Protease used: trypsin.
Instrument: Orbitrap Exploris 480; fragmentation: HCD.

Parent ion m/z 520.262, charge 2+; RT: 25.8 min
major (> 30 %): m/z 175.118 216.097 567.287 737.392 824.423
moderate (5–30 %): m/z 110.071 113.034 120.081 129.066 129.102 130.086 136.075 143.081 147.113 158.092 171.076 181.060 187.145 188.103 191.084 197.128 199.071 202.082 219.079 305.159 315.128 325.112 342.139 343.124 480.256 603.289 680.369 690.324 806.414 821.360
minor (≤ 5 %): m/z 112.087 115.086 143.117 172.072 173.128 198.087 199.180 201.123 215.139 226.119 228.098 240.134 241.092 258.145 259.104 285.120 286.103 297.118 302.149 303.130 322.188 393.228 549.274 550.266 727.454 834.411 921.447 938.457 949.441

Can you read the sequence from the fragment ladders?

With a charge of 2+, the precursor at m/z 520.262 amounts to 1038.509 Da as a neutral molecule.

For the y series, read from the C-terminus and start from water plus a proton (19.018):
y1 175.118: +156.100 = R
y2 322.188: +147.070 = F
y3 393.228: +71.040 = A
y4 480.256: +87.028 = S
y5 567.287: +87.031 = S
y6 680.369: +113.082 = L/I
y7 737.392: +57.023 = G
y8 824.423: +87.031 = S
Subtracting the last y ion from MH+: 215.09 = a gap (could be N + T, or Q + S, in either order)

Series: b; read from: N-terminus; start: a proton (1.007):
b2 216.097: +215.090 = a gap (could be N + T, or Q + S, in either order)
b3 303.130: +87.033 = S

Sequence with mass gaps: {215.090}SGLSSAFR. L is written for L/I.

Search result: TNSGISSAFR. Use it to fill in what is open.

215.090 Da is TN, whose residues add up to 215.091.
Whole peptide: calculated 1038.509 Da, measured 1038.509.

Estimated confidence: 0.99
Peak identities: 175.118 = y1 | 322.188 = y2 | 393.228 = y3 | 480.256 = y4 | 567.287 = y5 | 680.369 = y6 | 737.392 = y7 | 824.423 = y8 | 216.097 = b2 | 303.130 = b3 | 158.092 = y1-NH3 | 305.159 = y2-NH3 | 549.274 = y5-H2O | 550.266 = y5-NH3 | 806.414 = y8-H2O | 921.447 = y9-NH3 | 198.087 = b2-H2O | 199.071 = b2-NH3 | 285.120 = b3-H2O | 286.103 = b3-NH3 | 342.139 = b4-H2O | 343.124 = b4-NH3 | 188.103 = a2 | 173.128 = int. IS-CO | 201.123 = int. IS | 202.082 = int. NS | 240.134 = int. SGI-H2O | 241.092 = int. NSG-H2O | 258.145 = int. SGI | 259.104 = int. NSG | 112.087 = immonium R-NH3 | 120.081 = immonium F